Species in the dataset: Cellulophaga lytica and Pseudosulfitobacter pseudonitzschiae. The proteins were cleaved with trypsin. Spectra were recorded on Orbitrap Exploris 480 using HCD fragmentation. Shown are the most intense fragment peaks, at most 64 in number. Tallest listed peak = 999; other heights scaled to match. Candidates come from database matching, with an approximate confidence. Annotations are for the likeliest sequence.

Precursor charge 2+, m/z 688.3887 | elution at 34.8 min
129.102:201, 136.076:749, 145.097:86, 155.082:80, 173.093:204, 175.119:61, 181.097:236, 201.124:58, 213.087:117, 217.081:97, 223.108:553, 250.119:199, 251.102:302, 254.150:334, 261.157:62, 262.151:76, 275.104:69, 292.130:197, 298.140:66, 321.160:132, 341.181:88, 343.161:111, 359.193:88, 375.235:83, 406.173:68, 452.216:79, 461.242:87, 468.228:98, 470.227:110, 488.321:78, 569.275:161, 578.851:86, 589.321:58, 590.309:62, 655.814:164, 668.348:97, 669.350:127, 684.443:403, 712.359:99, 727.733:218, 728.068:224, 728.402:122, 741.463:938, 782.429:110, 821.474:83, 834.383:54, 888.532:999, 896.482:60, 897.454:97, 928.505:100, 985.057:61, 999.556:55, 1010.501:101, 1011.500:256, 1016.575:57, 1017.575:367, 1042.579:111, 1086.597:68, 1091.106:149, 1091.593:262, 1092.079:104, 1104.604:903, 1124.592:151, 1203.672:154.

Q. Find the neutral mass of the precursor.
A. 1374.763 Da, where the mass equals 2 times (m/z − 1.00728).

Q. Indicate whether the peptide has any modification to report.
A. No, nothing to report.

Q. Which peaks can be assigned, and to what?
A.
145.10: a2
155.08: b2-H2O
173.09: b2
175.12: y1
201.12: internal-TV
217.08: internal-SE
254.15: b3-H2O
262.15: y2
341.18: b4-H2O
359.19: b4
375.24: y3
470.23: b5-H2O
488.32: y4
684.44: y6
741.46: y7
888.53: y8
999.56: y9-H2O
1017.58: y9
1086.60: y10-H2O
1104.60: y10
1203.67: y11

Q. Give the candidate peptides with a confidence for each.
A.
- ATVSEFGPVLLSR: probable